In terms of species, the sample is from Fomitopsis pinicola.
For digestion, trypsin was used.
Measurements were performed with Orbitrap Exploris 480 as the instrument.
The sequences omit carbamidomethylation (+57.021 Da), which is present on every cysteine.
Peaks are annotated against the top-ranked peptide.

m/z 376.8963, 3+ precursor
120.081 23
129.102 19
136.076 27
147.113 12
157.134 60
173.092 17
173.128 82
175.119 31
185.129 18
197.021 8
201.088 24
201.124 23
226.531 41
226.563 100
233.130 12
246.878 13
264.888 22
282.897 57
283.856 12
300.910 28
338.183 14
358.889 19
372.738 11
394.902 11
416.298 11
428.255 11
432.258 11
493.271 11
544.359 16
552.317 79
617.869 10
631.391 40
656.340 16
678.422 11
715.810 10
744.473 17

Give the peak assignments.
- 175.119: y1
- 416.298: y3
- 544.359: y4
- 631.391: y5
- 744.473: y6
- 372.738: y6++
- 185.129: b2
- 428.255: y7-H2O++
- 157.134: a2

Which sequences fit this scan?
* ALAEISQLKR (0.99)

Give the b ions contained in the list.
b2.